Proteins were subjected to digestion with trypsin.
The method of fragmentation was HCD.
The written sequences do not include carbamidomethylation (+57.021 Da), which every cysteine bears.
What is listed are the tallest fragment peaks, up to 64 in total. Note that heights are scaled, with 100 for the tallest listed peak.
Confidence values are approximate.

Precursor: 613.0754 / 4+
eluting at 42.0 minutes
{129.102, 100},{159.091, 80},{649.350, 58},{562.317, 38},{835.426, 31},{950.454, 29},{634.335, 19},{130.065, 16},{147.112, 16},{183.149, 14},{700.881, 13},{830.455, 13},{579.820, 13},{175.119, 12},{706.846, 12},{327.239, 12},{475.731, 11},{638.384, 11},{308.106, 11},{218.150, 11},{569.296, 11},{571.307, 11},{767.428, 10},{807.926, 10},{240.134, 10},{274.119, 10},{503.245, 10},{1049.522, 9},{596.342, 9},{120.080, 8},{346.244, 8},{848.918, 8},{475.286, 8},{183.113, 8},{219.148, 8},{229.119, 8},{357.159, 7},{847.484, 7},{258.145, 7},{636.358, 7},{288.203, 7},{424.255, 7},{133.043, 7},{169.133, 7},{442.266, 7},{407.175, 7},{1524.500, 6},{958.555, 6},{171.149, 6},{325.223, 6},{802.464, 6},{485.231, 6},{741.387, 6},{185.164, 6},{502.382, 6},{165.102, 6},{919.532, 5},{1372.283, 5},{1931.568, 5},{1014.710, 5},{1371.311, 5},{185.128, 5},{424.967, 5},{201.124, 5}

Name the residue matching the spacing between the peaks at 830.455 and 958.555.
Taking the difference yields 128.100, in agreement with lysine (K), residue mass 128.095.

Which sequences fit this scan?
  KVVFCPVKEALEVDWSSEKAK, 99%

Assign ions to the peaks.
F immonium 120.080, y1-H2O 129.102, C(cam) immonium 133.043, y1 147.112, W immonium 159.091, internal-AL 185.128, y2-NH3 201.124, y2 218.150, internal-EV 229.119, internal-KE-H2O 240.134, internal-KE 258.145, internal-WS 274.119, internal-FC 308.106, internal-PVK 325.223, b3 327.239, y3 346.244, internal-CPV 357.159, internal-VFC 407.175, internal-KEAL 442.266, y4 475.286, y8²⁺ 475.731, y5 562.317, b10-NH3²⁺ 571.307, b10²⁺ 579.820, b5 634.335, b11²⁺ 636.358, internal-PVKEAL 638.384, y6 649.350, b12²⁺ 700.881, a7 802.464, b14²⁺ 807.926, b7 830.455, y7 835.426, y8 950.454, b8 958.555, y9 1049.522

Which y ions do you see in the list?
y1, y2, y3, y4, y5, y6, y7, y8 and y9.

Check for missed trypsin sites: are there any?
3 skipped, after K1, K8 and K19.